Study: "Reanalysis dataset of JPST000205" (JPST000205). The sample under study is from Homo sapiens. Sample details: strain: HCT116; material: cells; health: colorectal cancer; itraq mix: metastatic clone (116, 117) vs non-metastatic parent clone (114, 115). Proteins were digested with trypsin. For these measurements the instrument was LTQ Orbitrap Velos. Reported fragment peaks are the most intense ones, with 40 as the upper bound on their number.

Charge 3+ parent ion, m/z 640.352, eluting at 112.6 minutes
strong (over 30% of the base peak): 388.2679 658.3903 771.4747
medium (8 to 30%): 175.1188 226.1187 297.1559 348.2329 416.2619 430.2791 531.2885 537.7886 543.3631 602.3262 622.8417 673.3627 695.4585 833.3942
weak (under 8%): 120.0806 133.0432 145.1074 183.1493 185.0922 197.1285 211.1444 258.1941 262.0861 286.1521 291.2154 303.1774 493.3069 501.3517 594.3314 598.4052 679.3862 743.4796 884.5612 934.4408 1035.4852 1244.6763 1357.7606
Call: [+144.1021]-LTAIDILTTC[+57.0215]AADIQR - 0.99
Formula: C79[13C]3H143N22[15N]O27S | Calculated mass: 1918.0315 Da | Explained intensity: 58% | Bonds covered: 14 of 15 | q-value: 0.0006 | Taxon: Homo sapiens | Stretches of unproven order: T2-A3
Peak annotations:
mz,ion
175.1188,y1
303.1774,y2
416.2619,y3
531.2885,y4
602.3262,y5
673.3627,y6
833.3942,y7
934.4408,y8
1035.4852,y9
258.1941,b1
430.2791,b3
543.3631,b4
658.3903,b5
771.4747,b6
884.5612,b7
286.1521,y2-NH3
743.4796,a6
262.0861,internal TC[+57.0215]
133.0432,immonium C(cam)